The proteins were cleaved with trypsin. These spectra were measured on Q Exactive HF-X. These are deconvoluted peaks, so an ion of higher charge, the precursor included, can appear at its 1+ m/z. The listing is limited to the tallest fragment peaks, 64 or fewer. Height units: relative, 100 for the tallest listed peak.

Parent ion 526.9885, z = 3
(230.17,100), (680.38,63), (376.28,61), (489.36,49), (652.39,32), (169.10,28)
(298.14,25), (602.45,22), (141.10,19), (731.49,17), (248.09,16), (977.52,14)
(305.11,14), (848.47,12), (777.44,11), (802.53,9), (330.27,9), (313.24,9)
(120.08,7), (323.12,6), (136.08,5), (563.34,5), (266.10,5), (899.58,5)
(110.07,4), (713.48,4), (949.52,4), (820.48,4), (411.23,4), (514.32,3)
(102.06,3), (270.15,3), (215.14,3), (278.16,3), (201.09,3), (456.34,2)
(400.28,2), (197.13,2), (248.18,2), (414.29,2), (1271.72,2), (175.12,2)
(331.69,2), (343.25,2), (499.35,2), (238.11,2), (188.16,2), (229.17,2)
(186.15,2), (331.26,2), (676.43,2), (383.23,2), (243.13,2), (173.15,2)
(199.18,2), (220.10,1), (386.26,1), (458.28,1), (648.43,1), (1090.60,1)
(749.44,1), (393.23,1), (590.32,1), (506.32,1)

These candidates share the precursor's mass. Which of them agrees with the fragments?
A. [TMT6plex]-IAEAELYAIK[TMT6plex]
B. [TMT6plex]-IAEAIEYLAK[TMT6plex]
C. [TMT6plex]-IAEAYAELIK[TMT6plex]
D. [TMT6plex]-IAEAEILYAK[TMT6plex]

[TMT6plex]-IAEAYAELIK[TMT6plex], labeled C. Matches among the b and y ions: 5 for A, 3 for B, 11 for C and 3 for D.

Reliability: 99%
Peak annotations: cleaved tag 230.17, y1 376.28, y2 489.36, y3 602.45, y4 731.49, b7 977.52, b6 848.47, b5 777.44, y5 802.53, immonium Y 136.08, y4-H2O 713.48, a7 949.52, a6 820.48, immonium E 102.06, b2 414.29, b1 343.25, b8 1090.60, a5 749.44